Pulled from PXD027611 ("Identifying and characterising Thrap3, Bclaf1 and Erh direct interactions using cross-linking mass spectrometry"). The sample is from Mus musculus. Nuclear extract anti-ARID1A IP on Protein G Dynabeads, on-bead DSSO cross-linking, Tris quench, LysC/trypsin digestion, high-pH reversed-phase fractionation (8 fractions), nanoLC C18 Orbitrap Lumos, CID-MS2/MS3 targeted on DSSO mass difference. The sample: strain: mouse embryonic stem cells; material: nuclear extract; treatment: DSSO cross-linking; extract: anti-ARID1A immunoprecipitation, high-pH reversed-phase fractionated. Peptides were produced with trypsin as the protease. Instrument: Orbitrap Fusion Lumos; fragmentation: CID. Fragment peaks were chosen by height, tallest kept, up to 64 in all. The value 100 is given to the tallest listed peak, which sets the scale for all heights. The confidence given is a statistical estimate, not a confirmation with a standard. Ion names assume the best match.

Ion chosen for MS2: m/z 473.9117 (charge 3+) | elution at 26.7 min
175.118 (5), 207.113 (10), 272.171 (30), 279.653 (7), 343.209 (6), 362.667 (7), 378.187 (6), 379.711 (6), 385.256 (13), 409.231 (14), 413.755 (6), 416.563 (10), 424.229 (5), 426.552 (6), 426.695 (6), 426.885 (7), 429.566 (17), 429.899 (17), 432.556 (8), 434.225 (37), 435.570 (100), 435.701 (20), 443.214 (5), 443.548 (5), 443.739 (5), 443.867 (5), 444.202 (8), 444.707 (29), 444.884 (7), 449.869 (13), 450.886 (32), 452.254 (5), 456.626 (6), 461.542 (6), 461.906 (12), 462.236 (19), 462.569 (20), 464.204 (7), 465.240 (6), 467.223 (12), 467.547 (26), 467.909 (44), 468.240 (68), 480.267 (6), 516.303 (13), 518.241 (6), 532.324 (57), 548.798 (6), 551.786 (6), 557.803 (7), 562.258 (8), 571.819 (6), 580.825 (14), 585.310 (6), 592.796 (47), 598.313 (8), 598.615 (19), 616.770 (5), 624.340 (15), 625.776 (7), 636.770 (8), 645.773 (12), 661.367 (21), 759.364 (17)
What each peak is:
175.118 → y1
272.171 → y2
385.256 → y3
416.563 → y10³⁺
435.570 → y11³⁺
435.701 → b8-H2O²⁺
443.739 → y7-NH3²⁺
444.707 → b8²⁺
452.254 → y7²⁺
467.909 → parent-H2O³⁺
468.240 → parent-NH3³⁺
516.303 → y8²⁺
518.241 → b9²⁺
532.324 → y4
571.819 → y9-H2O²⁺
580.825 → y9²⁺
624.340 → y10²⁺
661.367 → y5
759.364 → b7
Potential peptides:
* DGSEKNKEFLPR | 99%
Error: -1.5 ppm; Share of listed intensity explained: 49%; Bonds covered: 10 of 11; Protein's organism: Mus musculus; Precursor neutral mass: 1418.713 Da